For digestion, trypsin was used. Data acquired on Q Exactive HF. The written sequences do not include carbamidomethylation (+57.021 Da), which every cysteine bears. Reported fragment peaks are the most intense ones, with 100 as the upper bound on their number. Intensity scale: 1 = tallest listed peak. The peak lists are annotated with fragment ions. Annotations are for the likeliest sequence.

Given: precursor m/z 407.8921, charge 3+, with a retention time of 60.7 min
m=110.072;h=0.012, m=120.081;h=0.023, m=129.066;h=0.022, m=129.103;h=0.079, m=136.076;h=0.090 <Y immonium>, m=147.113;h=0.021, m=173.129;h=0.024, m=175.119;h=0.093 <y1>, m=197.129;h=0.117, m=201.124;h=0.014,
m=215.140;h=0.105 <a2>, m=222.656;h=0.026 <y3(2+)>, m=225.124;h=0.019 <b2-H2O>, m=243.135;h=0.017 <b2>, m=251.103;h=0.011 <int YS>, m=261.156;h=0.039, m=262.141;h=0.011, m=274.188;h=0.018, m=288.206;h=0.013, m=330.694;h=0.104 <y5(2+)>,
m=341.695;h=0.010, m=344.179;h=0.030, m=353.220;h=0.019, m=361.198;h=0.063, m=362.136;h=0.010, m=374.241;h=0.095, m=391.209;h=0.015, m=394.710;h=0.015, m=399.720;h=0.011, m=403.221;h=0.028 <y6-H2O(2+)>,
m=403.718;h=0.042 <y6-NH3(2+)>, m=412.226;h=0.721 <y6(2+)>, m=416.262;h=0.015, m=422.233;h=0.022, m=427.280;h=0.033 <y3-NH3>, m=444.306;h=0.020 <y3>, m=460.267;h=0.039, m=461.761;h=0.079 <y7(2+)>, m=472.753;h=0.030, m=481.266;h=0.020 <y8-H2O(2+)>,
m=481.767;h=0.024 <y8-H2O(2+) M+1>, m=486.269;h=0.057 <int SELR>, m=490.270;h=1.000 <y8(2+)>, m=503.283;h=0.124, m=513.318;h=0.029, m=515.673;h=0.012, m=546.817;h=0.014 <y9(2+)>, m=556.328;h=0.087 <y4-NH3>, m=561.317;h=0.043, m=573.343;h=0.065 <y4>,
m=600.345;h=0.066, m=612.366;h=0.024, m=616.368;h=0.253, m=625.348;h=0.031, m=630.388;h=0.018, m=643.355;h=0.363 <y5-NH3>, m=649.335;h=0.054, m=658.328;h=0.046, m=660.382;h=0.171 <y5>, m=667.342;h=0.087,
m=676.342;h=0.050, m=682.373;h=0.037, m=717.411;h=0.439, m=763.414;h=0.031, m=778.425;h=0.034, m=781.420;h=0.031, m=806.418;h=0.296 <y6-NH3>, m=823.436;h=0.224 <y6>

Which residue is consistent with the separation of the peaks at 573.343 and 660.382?
They sit 87.039 apart, and that matches serine (S) (residue mass 87.032).

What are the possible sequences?
EIGVYSELRR [confident]

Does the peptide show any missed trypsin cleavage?
Cleavage did not occur after R9; the total is 1.

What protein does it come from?
GMP synthase [glutamine-hydrolyzing] (BN1205_025130, A0A0F7UX22, Toxoplasma gondii), residues 42 to 51 (not unique: other genes encoding it, 1).

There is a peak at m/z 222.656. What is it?
m/z 222.656 represents y3(2+), namely the last 3 residues (LRR), charge 2+.

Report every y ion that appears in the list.
y1, y3, y4, y5, y6, y7, y8 and y9.